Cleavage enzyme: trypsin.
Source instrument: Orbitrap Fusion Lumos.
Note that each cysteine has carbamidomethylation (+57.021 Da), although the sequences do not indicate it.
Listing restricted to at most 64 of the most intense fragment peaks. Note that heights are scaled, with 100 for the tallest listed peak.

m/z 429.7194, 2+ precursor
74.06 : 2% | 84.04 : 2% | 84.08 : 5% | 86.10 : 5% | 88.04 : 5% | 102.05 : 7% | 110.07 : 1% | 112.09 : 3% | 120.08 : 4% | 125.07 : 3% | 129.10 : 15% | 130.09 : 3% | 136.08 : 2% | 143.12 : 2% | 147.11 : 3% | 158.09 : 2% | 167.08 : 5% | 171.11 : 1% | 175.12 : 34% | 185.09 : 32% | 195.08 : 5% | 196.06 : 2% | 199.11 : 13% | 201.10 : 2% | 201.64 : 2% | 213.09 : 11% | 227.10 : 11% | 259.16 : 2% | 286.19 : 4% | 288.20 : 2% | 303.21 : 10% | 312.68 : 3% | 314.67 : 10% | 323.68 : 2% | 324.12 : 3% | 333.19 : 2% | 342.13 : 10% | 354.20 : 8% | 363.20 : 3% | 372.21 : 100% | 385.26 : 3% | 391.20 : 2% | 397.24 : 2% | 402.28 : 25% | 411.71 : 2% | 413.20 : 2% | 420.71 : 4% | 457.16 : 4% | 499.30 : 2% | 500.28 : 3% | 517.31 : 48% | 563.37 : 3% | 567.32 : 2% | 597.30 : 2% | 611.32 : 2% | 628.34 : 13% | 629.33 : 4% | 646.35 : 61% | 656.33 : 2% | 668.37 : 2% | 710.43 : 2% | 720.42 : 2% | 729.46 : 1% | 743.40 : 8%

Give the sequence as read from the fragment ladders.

The precursor ion at m/z 429.7194 carries charge 2+, so its neutral mass is 857.424 Da.

y-ion ladder, read starting at the C-terminus, from H2O plus a proton (19.018):
y1 175.12: +156.10 = R
y2 303.21: +128.09 = K
y3 402.28: +99.07 = V
y4 517.31: +115.03 = D
y5 646.35: +129.04 = E
y6 743.40: +97.05 = P
The gap from the last y ion to the whole peptide (MH+) is 115.03, which corresponds to D

The b series is read from the N-terminus and starts from a proton (1.007):
b2 213.09: +212.08 = possibly D + P
b3 342.13: +129.04 = E
b4 457.16: +115.03 = D
Last b ion to MH+ minus water: 383.26 = an unread stretch

Assigned peptide DPEDVKR, theoretical mass 857.424 Da.

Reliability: 99%
Peaks accounted for:
ion	m/z
imm(E-18)	84.04
imm(K-17)	84.08
a1	88.04
imm(E)	102.05
imm(R-17)	112.09
y1-17	158.09
y1	175.12
a2	185.09
b2-18	195.08
int(PE-28)	199.11
b2	213.09
int(PE)	227.10
y4^2	259.16
y2-17	286.19
y2	303.21
y5-18^2	314.67
y5^2	323.68
b3-18	324.12
b3	342.13
y6-18^2	363.20
y6^2	372.21
y3-17	385.26
y3	402.28
p-18^2	420.71
b4	457.16
y4-18	499.30
y4-17	500.28
y4	517.31
y5-18	628.34
y5	646.35
y6	743.40